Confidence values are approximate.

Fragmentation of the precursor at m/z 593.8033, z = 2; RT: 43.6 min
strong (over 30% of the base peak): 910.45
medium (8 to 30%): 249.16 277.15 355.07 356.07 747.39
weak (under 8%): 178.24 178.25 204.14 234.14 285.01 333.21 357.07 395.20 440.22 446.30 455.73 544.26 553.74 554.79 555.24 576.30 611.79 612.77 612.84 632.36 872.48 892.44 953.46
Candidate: YIYDGELVSK [0.99]
PTMs: none | Molecular formula: C55H83N11O18 | Precursor mass error: +0.2 ppm | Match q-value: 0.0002 | Protein match: UDP-N-acetylglucosamine transporter (SLC35A3, Q9Y2D2) | Location: 224-233 | Species: Homo sapiens | Order not fixed by the main ion series: Y1-I2, G5-E6, S9-K10
Ion assignments: 234.14 (y2+), 333.21 (y3+), 446.30 (y4+), 632.36 (y6+), 747.39 (y7+), 910.45 (y8+), 455.73 (y8++), 277.15 (b2+), 440.22 (b3+), 555.24 (b4+), 953.46 (b8+), 892.44 (y8-H2O+), 249.16 (a2+)

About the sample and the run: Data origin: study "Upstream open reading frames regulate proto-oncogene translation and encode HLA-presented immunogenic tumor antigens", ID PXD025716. The sample is from Homo sapiens. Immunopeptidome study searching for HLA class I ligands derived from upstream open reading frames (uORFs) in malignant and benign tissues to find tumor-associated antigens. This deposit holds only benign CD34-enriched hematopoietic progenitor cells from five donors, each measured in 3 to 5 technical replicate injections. The sample: material: CD34-enriched hematopoietic progenitor cells from mobilized blood; clinical group: benign (no hematological malignancy); extract: HLA class I peptides (W6/32 immunoaffinity); method: nano-LC-MS/MS, Orbitrap Fusion Lumos, CID, positive. Prep note: protease digestion skipped. Fragmentation method: CID.